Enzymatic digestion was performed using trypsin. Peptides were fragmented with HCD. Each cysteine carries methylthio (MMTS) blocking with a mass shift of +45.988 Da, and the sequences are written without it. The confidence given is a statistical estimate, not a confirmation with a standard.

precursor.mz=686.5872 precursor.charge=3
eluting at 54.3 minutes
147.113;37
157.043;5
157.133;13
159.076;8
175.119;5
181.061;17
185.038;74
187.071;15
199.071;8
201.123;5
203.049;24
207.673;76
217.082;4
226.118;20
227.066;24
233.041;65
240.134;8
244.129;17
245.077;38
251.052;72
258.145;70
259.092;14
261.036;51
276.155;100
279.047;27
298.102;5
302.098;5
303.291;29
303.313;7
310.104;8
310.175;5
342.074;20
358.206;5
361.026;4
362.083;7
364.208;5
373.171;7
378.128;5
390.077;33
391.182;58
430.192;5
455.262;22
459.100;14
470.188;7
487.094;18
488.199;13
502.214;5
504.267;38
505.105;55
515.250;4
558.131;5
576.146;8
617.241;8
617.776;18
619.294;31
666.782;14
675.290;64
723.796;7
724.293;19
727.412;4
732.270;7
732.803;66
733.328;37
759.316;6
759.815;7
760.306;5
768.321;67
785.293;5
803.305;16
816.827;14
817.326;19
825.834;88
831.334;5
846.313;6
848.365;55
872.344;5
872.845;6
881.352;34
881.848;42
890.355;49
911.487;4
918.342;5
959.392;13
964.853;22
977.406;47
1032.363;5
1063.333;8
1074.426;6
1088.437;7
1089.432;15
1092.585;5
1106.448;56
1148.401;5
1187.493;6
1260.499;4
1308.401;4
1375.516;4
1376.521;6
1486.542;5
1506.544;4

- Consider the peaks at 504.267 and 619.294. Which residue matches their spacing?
  Peak-to-peak difference 115.027; matches aspartate (D), residue mass 115.027.

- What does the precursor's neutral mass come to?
  2056.740 Da, from (m/z − 1.00728) × 3.

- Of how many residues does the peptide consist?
  Its length is 17 residues.

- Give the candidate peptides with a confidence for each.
  ECEDADDKEEDNDIDEK
Chance of being right: 99%

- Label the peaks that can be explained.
  y1 at 147.113 | DA-CO internal at 159.076 | DA internal at 187.071 | ED-CO internal at 217.082 | ED-H2O internal at 227.066 | DK internal at 244.129 | ED internal at 245.077 | a2 at 251.052 | y2-H2O at 258.145 | EE internal at 259.092 | b2-H2O at 261.036 | y2 at 276.155 | b2 at 279.047 | DAD internal at 302.098 | y3-H2O at 373.171 | b3-H2O at 390.077 | y3 at 391.182 | ADDK internal at 430.192 | DDKE internal at 488.199 | DKEE internal at 502.214 | y4 at 504.267 | b4-H2O at 505.105 | b5-H2O at 576.146 | y10 2+ at 617.776 | y5 at 619.294 | y11-NH3 2+ at 666.782 | y11 2+ at 675.290 | y12-H2O 2+ at 723.796 | y12-NH3 2+ at 724.293 | y12 2+ at 732.803 | y13-H2O 2+ at 759.316 | y13-NH3 2+ at 759.815 | y13 2+ at 768.321 | y14-H2O 2+ at 816.827 | y14-NH3 2+ at 817.326 | y14 2+ at 825.834 | y7-NH3 at 831.334 | y7 at 848.365 | y15-H2O 2+ at 881.352 | y15-NH3 2+ at 881.848 | y15 2+ at 890.355 | y8-H2O at 959.392 | y16 2+ at 964.853 | y8 at 977.406 | b9-H2O at 1063.333 | y9-H2O at 1088.437 | y9-NH3 at 1089.432 | y9 at 1106.448